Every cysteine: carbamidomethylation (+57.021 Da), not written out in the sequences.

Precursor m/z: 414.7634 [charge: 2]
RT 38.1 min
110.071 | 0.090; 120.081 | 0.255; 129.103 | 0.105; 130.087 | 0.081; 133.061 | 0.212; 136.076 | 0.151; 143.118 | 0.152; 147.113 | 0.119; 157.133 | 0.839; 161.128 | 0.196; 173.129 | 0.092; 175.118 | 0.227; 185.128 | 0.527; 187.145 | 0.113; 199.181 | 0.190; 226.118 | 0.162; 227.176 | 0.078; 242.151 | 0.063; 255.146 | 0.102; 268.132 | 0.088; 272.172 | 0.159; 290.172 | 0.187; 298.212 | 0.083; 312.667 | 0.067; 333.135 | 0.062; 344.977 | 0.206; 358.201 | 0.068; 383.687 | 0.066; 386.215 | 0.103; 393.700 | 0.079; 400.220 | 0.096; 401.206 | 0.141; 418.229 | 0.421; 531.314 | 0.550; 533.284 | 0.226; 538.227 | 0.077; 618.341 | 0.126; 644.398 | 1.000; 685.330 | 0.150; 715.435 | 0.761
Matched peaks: 147.113 is y1, 290.172 is y2, 418.229 is y3, 531.314 is y4, 644.398 is y5, 715.435 is y6, 185.128 is b2, 298.212 is b3, 129.103 is y1-18, 130.087 is y1-17, 400.220 is y3-18, 401.206 is y3-17, 157.133 is a2, 199.181 is internal LI-28, 227.176 is internal LI, 242.151 is internal IQ
Peptide: LALIQE(me)K [85%]
Modified residues: methylation on E6 | Molecular formula: C38H69N9O11 | Precursor error: +0.7 ppm | Protein match: Glutathione S-transferase A2 (GSTA2, P09210) | Residues: 121-127

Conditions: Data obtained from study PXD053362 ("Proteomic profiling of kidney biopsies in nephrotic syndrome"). The sample was taken from Homo sapiens. Sample details: material: laser-microdissected kidney biopsy tissue (FFPE); clinical group: idiopathic nephrotic syndrome. Proteins were digested with trypsin. The instrument was Orbitrap Exploris 480, and the fragmentation method was HCD.